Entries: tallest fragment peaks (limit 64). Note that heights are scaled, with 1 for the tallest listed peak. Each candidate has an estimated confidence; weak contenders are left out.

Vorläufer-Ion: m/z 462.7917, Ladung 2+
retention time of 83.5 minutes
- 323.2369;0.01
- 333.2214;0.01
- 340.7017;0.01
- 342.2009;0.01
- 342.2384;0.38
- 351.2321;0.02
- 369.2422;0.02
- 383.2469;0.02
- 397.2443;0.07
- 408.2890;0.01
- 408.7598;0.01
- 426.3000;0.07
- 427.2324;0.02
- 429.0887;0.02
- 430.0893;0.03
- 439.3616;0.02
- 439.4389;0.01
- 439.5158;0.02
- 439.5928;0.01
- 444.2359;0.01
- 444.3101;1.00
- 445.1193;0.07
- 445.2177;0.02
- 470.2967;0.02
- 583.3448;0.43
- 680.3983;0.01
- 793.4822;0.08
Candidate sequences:
1. LIDLQPLI	0.40
2. IEVLQPLI	0.35
3. LDIQLPII	0.10
Precursor neutral mass: 923.569 Da
Fragment assignments (first sequence): y(3)+ +PLI 342.2384, y(4)+ +Q 470.2967, b(3)+ +LID 342.2009, b(5)+ +LQ 583.3448, b(6)+ +P 680.3983, b(7)+ +L 793.4822

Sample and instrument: Origin (species): Homo sapiens. Sample conditions: material: brain tumor tissue; clinical group: medulloblastoma; extract: HLA class I immunoprecipitation (W6/32). No digest: the peptides were measured without adding a protease. The measurements used Orbitrap Fusion Lumos as the mass spectrometer and CID for fragmentation.